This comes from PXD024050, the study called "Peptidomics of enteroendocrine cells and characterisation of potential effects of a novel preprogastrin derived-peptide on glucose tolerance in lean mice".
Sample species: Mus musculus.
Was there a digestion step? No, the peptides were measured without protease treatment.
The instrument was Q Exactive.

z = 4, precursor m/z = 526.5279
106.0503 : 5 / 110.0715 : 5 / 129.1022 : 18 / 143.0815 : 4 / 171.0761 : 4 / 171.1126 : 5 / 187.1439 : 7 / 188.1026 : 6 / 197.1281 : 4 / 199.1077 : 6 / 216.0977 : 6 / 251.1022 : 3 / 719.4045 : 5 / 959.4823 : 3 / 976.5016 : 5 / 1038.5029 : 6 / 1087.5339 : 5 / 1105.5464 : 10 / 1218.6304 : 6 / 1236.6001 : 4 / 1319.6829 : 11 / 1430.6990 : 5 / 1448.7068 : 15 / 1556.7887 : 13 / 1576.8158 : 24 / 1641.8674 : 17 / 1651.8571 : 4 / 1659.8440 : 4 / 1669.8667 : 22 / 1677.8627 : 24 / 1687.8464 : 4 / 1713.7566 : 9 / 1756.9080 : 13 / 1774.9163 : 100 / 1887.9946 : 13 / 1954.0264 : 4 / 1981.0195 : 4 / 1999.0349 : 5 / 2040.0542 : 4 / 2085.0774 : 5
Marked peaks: y1 at 106.0503, y6 at 719.4045, y8 at 976.5016, y9 at 1105.5464, y10 at 1218.6304, y11 at 1319.6829, y13 at 1576.8158, y14 at 1677.8627, y15 at 1774.9163, y16 at 1887.9946, b2 at 216.0977, y8-NH3 at 959.4823, y9-H2O at 1087.5339, y12-H2O at 1430.6990, y14-H2O at 1659.8440, y15-H2O at 1756.9080, b14-NH3 at 1651.8571, b17-NH3 at 1981.0195, a2 at 188.1026, PT-CO internal at 171.1126, PT internal at 199.1077
Leading candidate: NTLPTKETIEQEKRSEIS
Certainty: very high, 99%
Theoretical neutral mass: 2102.0855 Da | Intensity explained: 64% | Protein match: Thymosin beta-10 (Tmsb10, Q6ZWY8) | Residues: 27-44